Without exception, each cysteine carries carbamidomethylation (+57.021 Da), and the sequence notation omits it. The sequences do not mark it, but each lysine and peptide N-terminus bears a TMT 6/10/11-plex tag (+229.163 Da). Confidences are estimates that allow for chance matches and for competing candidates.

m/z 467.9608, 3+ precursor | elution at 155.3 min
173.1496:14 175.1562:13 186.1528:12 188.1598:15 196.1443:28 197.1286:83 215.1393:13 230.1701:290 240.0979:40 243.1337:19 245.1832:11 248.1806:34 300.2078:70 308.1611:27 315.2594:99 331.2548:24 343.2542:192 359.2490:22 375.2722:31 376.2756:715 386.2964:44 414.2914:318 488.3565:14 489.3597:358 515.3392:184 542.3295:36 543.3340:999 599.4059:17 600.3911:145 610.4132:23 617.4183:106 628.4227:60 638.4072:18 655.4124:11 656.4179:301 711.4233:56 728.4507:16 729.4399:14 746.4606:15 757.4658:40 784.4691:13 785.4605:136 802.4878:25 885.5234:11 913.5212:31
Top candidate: LAELEQLK [firm, 99%]
Mods: only the fixed ones
Chemical formula: C58[13C]8H114N12[15N]2O18
Calculated mass: 1400.8645 Da
Explained intensity: 88%
Source protein: Vimentin (VIM, P08670)
Position in protein: 132-139
Measured neutral mass: 1400.861 Da
Specificity: one end was not made by the enzyme
Order not fixed by the main ion series: none
Assignments: 376.2756 y1; 489.3597 y2; 245.1832 y2 2+; 617.4183 y3; 746.4606 y4; 343.2542 b1; 414.2914 b2; 543.3340 b3; 656.4179 b4; 785.4605 b5; 913.5212 b6; 359.2490 y1-NH3; 599.4059 y3-H2O; 600.3911 y3-NH3; 728.4507 y4-H2O; 729.4399 y4-NH3; 638.4072 b4-H2O; 315.2594 a1; 386.2964 a2; 515.3392 a3; 628.4227 a4; 757.4658 a5; 885.5234 a6; 215.1393 int EL-CO; 243.1337 int EL; 230.1701 tag ion

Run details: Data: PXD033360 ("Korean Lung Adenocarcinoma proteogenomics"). This sample is of Homo sapiens origin. The sample: material: lung tissue; clinical group: never-smoker lung adenocarcinoma without EGFR or ALK alteration; extract: tryptic peptides, high-pH reversed-phase fraction, global proteome; fraction: 1. Cleaved with trypsin. MS/MS on Q Exactive, fragmentation by HCD.